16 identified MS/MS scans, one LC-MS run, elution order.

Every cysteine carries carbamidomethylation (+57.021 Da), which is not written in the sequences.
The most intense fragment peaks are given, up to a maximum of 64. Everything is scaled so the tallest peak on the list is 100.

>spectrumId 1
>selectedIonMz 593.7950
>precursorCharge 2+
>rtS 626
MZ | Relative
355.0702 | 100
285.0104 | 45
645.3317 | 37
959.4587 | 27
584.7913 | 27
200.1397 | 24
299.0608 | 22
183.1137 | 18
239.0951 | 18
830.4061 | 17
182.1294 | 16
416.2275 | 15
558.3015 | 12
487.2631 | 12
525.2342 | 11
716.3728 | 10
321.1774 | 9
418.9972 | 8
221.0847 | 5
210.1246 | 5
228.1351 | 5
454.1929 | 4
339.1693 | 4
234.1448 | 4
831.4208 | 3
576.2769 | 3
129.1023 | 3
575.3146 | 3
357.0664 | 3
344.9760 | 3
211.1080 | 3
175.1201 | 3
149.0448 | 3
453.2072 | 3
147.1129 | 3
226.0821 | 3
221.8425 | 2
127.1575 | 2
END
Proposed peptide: QVENASAAGPSR [0.99]
Peak labels: y_7 (645.3317), y_10 (959.4587), precursor-H2O(2+) (584.7913), a_2 (200.1397), y_9 (830.4061), y_4 (416.2275), y_6 (558.3015), y_5 (487.2631), b_5-NH3 (525.2342), y_8 (716.3728), b_2-H2O (210.1246), b_2 (228.1351), b_4-NH3 (454.1929), b_3-H2O (339.1693), b_2-NH3 (211.1080), y_1 (175.1201), b_4-H2O (453.2072)

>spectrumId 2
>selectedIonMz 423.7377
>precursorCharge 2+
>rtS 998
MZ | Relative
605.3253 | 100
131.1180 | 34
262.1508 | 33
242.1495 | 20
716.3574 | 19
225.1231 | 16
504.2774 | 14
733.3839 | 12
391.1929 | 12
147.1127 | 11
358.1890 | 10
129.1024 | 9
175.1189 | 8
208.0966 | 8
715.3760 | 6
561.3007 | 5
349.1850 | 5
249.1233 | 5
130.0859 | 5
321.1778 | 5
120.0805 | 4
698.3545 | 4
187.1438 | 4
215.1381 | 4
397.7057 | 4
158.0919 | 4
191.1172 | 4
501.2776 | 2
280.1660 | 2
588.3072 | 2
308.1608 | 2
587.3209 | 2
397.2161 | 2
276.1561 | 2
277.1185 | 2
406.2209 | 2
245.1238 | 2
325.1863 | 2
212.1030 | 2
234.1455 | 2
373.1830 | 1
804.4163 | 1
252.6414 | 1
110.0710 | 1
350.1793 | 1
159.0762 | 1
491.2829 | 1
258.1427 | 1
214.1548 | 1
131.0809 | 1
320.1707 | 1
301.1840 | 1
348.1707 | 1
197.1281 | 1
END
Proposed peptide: LQTLESR [0.99]
Peak labels: y_5 (605.3253), y_2 (262.1508), b_2 (242.1495), y_6-NH3 (716.3574), b_2-NH3 (225.1231), y_4 (504.2774), y_6 (733.3839), y_3 (391.1929), y_6-H2O(2+) (358.1890), y_1 (175.1189), y_6-H2O (715.3760), internal-TL-CO (187.1438), internal-TL (215.1381), y_1-NH3 (158.0919), y_2-NH3 (245.1238), b_3-H2O (325.1863), y_3-H2O (373.1830), y_4(2+) (252.6414), a_2 (214.1548), internal-TL-H2O (197.1281)

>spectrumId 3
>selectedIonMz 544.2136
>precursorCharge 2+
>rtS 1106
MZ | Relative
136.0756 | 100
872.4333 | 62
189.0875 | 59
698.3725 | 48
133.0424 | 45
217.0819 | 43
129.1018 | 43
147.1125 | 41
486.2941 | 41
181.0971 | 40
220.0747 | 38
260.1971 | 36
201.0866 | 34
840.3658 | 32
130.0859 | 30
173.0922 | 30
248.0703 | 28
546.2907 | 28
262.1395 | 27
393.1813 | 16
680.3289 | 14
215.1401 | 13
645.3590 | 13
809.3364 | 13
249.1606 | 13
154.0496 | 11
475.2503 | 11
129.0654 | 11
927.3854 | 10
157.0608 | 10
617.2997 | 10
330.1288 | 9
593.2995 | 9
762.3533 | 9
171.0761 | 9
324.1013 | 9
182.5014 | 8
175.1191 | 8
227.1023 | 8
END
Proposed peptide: CSCSSLMDK [0.99]
Peak labels: a_1 (133.0424), y_1-H2O (129.1018), y_1 (147.1125), a_2 (220.0747), y_7 (840.3658), y_1-NH3 (130.0859), b_2 (248.0703), y_2 (262.1395), y_3 (393.1813), y_6 (680.3289), y_8 (927.3854), y_5 (593.2995)

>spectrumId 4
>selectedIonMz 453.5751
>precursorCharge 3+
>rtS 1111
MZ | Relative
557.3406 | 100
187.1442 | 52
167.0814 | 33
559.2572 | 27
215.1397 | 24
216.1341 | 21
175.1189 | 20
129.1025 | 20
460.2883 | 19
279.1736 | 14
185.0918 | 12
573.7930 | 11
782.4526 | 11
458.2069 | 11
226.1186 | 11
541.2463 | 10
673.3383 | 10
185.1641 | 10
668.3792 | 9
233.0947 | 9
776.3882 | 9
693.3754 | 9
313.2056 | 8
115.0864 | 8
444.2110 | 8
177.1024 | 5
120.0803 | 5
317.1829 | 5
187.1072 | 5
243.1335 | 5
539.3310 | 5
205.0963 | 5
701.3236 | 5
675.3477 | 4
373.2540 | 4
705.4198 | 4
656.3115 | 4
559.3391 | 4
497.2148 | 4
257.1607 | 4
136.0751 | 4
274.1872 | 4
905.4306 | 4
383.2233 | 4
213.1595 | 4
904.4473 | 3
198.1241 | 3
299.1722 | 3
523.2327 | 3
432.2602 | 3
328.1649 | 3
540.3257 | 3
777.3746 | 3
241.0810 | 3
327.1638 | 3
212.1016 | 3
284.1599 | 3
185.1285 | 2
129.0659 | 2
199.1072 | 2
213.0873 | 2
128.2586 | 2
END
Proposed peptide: EMSKTPQPSVVR [0.99]
Peak labels: y_5 (557.3406), internal-PS-H2O (167.0814), b_5-H2O (559.2572), internal-SK (216.1341), y_1 (175.1189), y_4 (460.2883), y_5(2+) (279.1736), internal-PS (185.0918), y_7 (782.4526), b_4-H2O (458.2069), internal-PQ (226.1186), y_6-NH3 (668.3792), a_2 (233.0947), internal-SKT (317.1829), internal-SV (187.1072), y_5-H2O (539.3310), y_3 (373.2540), b_6-H2O (656.3115), y_2-NH3 (257.1607), y_2 (274.1872), internal-PQ-CO (198.1241), internal-SKT-H2O (299.1722), internal-TPQ (327.1638), internal-PSV (284.1599), internal-TP (199.1072)

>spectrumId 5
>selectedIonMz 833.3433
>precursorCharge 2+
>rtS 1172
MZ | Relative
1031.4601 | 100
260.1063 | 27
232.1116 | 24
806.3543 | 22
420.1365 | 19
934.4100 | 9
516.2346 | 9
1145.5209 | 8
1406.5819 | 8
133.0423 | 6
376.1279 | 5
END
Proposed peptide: CVCTNPGASGPTCER [0.90]
Peak labels: y_10 (1031.4601), b_2 (260.1063), a_2 (232.1116), y_7 (806.3543), b_3 (420.1365), y_9 (934.4100), y_10(2+) (516.2346), y_11 (1145.5209), y_13 (1406.5819), a_1 (133.0423), internal-CTN (376.1279)

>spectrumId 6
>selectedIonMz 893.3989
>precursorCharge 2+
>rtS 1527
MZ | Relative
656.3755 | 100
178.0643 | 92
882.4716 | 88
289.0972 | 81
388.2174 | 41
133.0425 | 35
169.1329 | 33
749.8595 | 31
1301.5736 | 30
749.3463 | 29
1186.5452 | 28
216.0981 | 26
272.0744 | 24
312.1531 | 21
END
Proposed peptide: CQPVDCGSPEPIQNGK [0.90]
Peak labels: y_6 (656.3755), y_8 (882.4716), b_2 (289.0972), a_1 (133.0425), y_12 (1301.5736), y_14(2+) (749.3463), y_11 (1186.5452), b_2-NH3 (272.0744), internal-PVD (312.1531)

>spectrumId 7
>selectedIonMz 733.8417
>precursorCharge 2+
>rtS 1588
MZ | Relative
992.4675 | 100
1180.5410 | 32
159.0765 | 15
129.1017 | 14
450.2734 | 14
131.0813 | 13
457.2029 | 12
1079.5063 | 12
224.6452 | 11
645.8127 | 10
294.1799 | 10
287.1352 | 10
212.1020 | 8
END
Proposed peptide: SAQTSPNSDEGVFK [0.90]
Peak labels: y_9 (992.4675), y_11 (1180.5410), b_2 (159.0765), y_1-H2O (129.1017), y_4 (450.2734), a_2 (131.0813), b_5-H2O (457.2029), y_10 (1079.5063), y_12-H2O(2+) (645.8127), y_2 (294.1799), b_3 (287.1352), internal-PN (212.1020)

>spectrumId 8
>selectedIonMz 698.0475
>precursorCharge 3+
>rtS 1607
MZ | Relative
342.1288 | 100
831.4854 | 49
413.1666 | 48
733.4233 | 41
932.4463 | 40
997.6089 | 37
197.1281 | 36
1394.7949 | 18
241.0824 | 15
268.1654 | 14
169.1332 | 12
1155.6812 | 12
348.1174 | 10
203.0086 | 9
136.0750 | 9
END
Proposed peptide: (ac)-SETAPVAPAASAPAEKTPVKK [0.90]
Peak labels: b_3-H2O (342.1288), y_17(2+) (831.4854), b_4-H2O (413.1666), y_15(2+) (733.4233), y_9 (997.6089), internal-PV (197.1281), y_14 (1394.7949), b_2-H2O (241.0824), internal-APV (268.1654), internal-PV-CO (169.1332), y_11 (1155.6812)

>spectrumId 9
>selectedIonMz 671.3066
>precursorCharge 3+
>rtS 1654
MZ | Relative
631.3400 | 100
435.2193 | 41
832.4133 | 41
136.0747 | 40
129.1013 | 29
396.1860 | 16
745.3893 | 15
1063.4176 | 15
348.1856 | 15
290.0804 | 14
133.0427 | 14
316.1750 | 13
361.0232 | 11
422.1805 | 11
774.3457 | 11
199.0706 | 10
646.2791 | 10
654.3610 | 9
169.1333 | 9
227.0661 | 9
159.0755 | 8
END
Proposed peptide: EDAGKYQCEVSNPVSSNK [0.90]
Peak labels: y_6 (631.3400), y_4 (435.2193), y_8 (832.4133), Imm-Y (136.0747), y_1-H2O (129.1013), y_7 (745.3893), b_9-H2O (1063.4176), y_3 (348.1856), internal-CE (290.0804), Imm-C(cam) (133.0427), y_6(2+) (316.1750), b_7-H2O (774.3457), b_6-H2O (646.2791), b_2-H2O (227.0661)

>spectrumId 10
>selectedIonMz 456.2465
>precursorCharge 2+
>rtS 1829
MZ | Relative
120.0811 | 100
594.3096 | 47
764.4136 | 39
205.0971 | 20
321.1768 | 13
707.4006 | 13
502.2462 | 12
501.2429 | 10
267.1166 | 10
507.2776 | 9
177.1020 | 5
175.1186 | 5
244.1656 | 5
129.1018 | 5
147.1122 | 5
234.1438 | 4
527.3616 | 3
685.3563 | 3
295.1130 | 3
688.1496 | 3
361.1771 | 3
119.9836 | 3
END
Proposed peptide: FGISSVSSK [0.99]
Peak labels: Imm-F (120.0811), y_6 (594.3096), y_8 (764.4136), b_2 (205.0971), y_3 (321.1768), y_5 (507.2776), a_2 (177.1020), y_1-H2O (129.1018), y_1 (147.1122), y_2 (234.1438)

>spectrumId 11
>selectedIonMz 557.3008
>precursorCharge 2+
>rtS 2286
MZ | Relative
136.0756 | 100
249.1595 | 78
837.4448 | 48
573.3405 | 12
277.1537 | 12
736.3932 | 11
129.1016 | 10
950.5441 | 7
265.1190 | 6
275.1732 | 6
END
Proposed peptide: YLTYLNAQK [0.99]
Peak labels: Imm-Y (136.0756), a_2 (249.1595), y_7 (837.4448), y_5 (573.3405), b_2 (277.1537), y_6 (736.3932), y_1-H2O (129.1016), y_8 (950.5441), internal-TY (265.1190), y_2 (275.1732)

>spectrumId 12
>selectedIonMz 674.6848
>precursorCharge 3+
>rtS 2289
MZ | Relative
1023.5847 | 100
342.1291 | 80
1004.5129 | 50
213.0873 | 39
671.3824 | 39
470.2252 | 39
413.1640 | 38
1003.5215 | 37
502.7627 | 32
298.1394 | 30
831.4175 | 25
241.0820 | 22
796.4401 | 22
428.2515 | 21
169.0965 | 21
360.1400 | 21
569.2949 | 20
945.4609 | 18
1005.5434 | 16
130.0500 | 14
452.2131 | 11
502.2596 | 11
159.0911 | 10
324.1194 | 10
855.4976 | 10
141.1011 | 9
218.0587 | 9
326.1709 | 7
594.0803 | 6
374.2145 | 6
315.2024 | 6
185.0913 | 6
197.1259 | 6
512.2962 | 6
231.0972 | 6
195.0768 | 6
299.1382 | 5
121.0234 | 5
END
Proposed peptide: (ac)-SETAPAETAVPAPVEKSPAK [0.90]
Peak labels: y_10 (1023.5847), b_3-H2O (342.1291), internal-PAETA (470.2252), b_4-H2O (413.1640), internal-PAE (298.1394), b_2-H2O (241.0820), y_16(2+) (796.4401), y_8(2+) (428.2515), internal-AP (169.0965), b_3 (360.1400), internal-PAETAV (569.2949), b_1 (130.0500), y_8 (855.4976), internal-AP-CO (141.1011), internal-PVE (326.1709), y_3 (315.2024), internal-SP (185.0913), y_10(2+) (512.2962), a_2 (231.0972)

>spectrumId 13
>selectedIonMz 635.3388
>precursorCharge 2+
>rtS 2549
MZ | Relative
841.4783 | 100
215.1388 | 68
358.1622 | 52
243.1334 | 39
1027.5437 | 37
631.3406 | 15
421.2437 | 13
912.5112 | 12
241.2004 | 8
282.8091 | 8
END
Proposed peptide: LEDAPLDQAGLK [0.90]
Peak labels: y_8 (841.4783), a_2 (215.1388), b_3 (358.1622), b_2 (243.1334), y_10 (1027.5437), y_6 (631.3406), y_8(2+) (421.2437), y_9 (912.5112)

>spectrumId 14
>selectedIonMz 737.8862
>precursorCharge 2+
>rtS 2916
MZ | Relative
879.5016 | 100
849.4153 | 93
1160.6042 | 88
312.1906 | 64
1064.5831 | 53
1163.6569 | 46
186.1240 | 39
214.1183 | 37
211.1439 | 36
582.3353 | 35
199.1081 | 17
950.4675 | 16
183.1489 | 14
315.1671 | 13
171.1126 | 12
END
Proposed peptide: NVTPLTPFSSQQR [0.90]
Peak labels: y_7 (849.4153), y_10 (1160.6042), a_2 (186.1240), b_2 (214.1183), internal-PL (211.1439), y_8 (950.4675), internal-PL-CO (183.1489), b_3 (315.1671)
Probable co-eluting peptide: TPIVGQPSIPGGPVR [z=2] - b_2 (199.1081), b_3 (312.1906), y_6 (582.3353), y_9 (879.5016), y_11 (1064.5831), y_12 (1163.6569)

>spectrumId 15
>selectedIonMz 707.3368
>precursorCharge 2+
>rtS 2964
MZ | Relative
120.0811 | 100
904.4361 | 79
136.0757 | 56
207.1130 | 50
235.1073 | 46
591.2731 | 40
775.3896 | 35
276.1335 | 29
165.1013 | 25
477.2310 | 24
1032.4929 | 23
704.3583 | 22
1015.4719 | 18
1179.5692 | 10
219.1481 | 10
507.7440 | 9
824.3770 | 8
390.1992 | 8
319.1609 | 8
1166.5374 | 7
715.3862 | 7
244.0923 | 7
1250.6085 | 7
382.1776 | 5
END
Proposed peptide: YAFQEALNSAGDK [0.99]
Peak labels: Imm-F (120.0811), y_9 (904.4361), Imm-Y (136.0757), a_2 (207.1130), b_2 (235.1073), y_6 (591.2731), y_8 (775.3896), internal-FQ (276.1335), y_5 (477.2310), y_10 (1032.4929), y_7 (704.3583), y_10-NH3 (1015.4719), y_11 (1179.5692), y_10-H2O(2+) (507.7440), y_4 (390.1992), y_3 (319.1609), internal-AGD (244.0923), y_12 (1250.6085), b_3 (382.1776)

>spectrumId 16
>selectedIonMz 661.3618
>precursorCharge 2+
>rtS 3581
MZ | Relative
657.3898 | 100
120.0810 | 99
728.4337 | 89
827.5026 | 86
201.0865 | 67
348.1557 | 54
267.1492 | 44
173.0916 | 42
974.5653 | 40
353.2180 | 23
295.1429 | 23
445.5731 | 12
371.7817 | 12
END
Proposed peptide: AEFFVAPVGVASK [0.90]
Peak labels: y_7 (657.3898), Imm-F (120.0810), y_8 (728.4337), y_9 (827.5026), b_2 (201.0865), b_3 (348.1557), internal-FF-CO (267.1492), a_2 (173.0916), y_10 (974.5653), internal-PVGV (353.2180), internal-FF (295.1429)

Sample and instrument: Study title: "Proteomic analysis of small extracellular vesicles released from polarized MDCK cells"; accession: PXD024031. The sample comes from Canis lupus familiaris. Conditions of this sample: strain: MDCK; material: small extracellular vesicles (100,000 g pellet) from conditioned medium; medium: culture medium without fetal bovine serum. For digestion, trypsin was used. Instrument of acquisition: Q Exactive.